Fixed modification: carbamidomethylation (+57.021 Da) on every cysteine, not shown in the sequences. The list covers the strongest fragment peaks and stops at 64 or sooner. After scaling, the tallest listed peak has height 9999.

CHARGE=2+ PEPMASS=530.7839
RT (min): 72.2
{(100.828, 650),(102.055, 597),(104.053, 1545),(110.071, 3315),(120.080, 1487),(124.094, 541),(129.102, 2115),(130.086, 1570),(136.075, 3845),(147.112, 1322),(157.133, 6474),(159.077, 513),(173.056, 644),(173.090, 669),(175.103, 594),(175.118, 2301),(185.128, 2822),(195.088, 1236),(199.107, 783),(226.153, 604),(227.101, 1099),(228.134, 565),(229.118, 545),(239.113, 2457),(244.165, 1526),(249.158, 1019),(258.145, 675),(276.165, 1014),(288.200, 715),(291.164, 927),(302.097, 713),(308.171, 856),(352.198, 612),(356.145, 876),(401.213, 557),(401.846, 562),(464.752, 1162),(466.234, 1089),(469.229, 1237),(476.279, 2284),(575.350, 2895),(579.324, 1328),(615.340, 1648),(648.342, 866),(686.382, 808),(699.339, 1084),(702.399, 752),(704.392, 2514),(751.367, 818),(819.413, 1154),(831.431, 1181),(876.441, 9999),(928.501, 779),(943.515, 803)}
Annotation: 175.118 [y(1)]; 288.200 [y(2)]; 476.279 [y(4)]; 575.350 [y(5)]; 704.392 [y(6)]; 819.413 [y(7)]; 876.441 [y(8)]; 185.128 [b(2)]; 686.382 [y(6)-H2O]; 401.213 [y(7)-H2O 2+]; 157.133 [a(2)]; 173.056 [internal GD]; 229.118 [internal EV]; 302.097 [internal GDE]; 102.055 [E immonium]
Candidate: ALGDEVSTLR
Probability: 99%
Also possible: none close
Modified residues: none
Chemical formula: C44H77N13O17
Precursor error: -2.6 ppm
Intensity explained: 43%
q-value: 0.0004
Precursor neutral mass: 1059.553 Da
Residues whose order the peaks leave open: A1-L2, S7-T8

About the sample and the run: This one is from Sus scrofa domesticus. The digest was prepared with trypsin. Fragmentation by HCD; spectra measured on Q Exactive HF.